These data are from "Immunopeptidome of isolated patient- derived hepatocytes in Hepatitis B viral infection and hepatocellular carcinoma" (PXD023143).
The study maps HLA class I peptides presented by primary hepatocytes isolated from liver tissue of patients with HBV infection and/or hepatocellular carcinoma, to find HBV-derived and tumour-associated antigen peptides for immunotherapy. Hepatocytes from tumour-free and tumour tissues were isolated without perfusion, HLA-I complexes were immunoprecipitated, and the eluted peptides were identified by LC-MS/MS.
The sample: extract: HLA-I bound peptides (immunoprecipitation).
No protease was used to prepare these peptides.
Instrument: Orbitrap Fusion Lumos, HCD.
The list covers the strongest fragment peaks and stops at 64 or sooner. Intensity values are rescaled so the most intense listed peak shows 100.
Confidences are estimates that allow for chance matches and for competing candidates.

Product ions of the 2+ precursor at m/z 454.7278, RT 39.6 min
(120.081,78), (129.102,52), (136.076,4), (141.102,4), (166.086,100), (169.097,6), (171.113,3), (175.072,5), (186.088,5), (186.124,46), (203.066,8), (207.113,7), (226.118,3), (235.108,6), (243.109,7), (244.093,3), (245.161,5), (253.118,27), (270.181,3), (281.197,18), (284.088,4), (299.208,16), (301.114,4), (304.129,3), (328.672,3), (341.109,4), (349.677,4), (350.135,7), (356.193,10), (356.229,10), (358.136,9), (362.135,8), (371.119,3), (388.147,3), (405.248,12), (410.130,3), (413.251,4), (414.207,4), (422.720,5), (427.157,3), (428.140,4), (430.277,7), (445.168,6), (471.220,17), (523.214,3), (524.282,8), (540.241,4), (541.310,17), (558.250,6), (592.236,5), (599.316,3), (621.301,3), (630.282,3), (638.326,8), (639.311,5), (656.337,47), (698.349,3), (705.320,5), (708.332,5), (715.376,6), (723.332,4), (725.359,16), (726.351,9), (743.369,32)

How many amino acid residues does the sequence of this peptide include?
9 amino acid residues.

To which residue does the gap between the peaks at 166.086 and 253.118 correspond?
The separation is 87.032, consistent with serine (S) at residue mass 87.032.

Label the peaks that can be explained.
166.086 → y1
253.118 → y2
723.332 → y7
186.124 → b2
299.208 → b3
356.229 → b4
413.251 → b5
541.310 → b6
656.337 → b7
328.672 → b7++
743.369 → b8
235.108 → y2-H2O
350.135 → y3-H2O
592.236 → y6-H2O
705.320 → y7-H2O
169.097 → b2-NH3
281.197 → b3-H2O
524.282 → b6-NH3
638.326 → b7-H2O
639.311 → b7-NH3
725.359 → b8-H2O
715.376 → a8
171.113 → internal-LG
175.072 → internal-DS-CO
186.088 → internal-GQ
203.066 → internal-DS
243.109 → internal-GGQ
244.093 → internal-QD
301.114 → internal-GQD
356.193 → internal-LGGQ
358.136 → internal-GGQD
388.147 → internal-GQDS
120.081 → immonium F

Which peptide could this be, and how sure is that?
* GKLGGQDSF, secure, 99%

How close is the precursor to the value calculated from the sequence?
From the calculated m/z, 454.7272, an error of +1.2 ppm follows.

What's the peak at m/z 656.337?
m/z 656.337 is labelled b7, which refers to the first 7 residues (GKLGGQD), charge 1+.

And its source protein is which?
Protein C-ets-1 (ETS1, P14921), residues 244 to 252.